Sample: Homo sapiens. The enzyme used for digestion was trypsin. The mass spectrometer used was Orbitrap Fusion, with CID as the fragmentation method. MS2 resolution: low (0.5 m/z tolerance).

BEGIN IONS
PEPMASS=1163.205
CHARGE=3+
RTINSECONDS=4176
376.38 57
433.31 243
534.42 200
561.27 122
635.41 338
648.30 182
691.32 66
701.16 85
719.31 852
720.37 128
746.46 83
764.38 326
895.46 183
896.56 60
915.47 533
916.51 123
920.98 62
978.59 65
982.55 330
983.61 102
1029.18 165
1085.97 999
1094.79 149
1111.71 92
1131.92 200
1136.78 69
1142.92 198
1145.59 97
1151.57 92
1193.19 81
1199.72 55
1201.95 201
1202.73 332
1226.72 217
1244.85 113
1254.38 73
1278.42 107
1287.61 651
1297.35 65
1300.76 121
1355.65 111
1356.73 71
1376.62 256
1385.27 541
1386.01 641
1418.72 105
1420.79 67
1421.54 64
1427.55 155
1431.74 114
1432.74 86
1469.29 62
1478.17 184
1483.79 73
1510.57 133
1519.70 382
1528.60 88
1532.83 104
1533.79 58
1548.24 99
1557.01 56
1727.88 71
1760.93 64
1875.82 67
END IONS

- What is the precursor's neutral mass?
  3486.593 Da. Working: subtract the proton mass 1.00728 from the m/z, then multiply by 3.

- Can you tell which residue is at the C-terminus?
  That is lysine (K).

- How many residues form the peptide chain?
  Residue count: 28.

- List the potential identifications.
  [TMT6plex]-DSESAPVK[Acetyl]GGTMTDLDEQEDESMETTGK[TMT6plex], almost certain, 99%

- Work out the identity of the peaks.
  y1 (376.38); y2 (433.31); y3 (534.42); b3 (561.27); y4 (635.41); b4 (648.30); a5 (691.32); b5 (719.31); b5 iso1 (720.37); y5-H2O (746.46); y5 (764.38); y6 (895.46); y6 iso1 (896.56); b7 (915.47); b7 iso1 (916.51); y14++ (920.98); y15++ (978.59); y7 (982.55); y7 iso1 (983.61); y16++ (1029.18); y17++ (1094.79); y8 (1111.71); b19++ (1131.92); y20-H2O++ (1193.19); b10 (1199.72); y20++ (1201.95); y9 (1226.72); b21-H2O++ (1244.85); b22++ (1297.35); b11 (1300.76); y10 (1355.65); y10 iso1 (1356.73); y23-NH3++ or y23-H2O++ (1376.62); y23++ (1385.27); y24++ (1420.79); b24++ (1427.55); b12 (1431.74); b12 iso1 (1432.74); y11 (1483.79); y26++ or b26++ (1528.60); b13 (1532.83); b13 iso1 (1533.79); b27++ (1557.01); y13 (1727.88); b15 (1760.93); b16 (1875.82)